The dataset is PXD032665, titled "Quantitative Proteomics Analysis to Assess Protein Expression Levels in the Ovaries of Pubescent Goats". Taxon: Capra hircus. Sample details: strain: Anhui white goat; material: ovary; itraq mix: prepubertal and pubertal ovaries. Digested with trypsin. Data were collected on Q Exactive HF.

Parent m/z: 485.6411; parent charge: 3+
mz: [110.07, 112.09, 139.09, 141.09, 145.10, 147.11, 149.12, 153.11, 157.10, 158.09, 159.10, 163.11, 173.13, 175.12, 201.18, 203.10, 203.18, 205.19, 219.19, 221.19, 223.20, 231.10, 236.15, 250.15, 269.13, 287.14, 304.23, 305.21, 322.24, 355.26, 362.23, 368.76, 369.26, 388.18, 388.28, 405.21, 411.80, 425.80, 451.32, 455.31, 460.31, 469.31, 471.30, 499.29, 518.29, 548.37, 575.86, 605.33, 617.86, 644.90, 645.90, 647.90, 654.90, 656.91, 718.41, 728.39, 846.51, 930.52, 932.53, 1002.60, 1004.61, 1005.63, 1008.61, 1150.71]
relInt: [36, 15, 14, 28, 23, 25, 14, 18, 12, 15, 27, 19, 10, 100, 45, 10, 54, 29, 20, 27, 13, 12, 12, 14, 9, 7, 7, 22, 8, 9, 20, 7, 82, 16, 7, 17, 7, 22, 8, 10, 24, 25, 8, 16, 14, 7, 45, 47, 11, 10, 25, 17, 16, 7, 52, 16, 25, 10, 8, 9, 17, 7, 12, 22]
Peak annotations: 175.12: y1+ +R; 405.21: y3+ +TE; 518.29: y4+ +I; 605.33: y5+ +S; 718.41: y6+ +I; 369.26: b1++ +[iTRAQ8plex]-K[iTRAQ8plex]; 425.80: b2++ +I; 469.31: b3++ +S; 158.09: y1-NH3+; 287.14: y2-NH3+; 388.18: y3-NH3+; 460.31: b3-H2O++; 112.09: Imm-R-NH3
Peptide: [iTRAQ8plex]-K[iTRAQ8plex]ISITER 98%
Formula: C50[13C]14H115N17[15N]2O18
Calculated mass: 1453.9078 Da
Error: -4.3 ppm
Intensity explained: 34%
Stretches of unproven order: T5-E6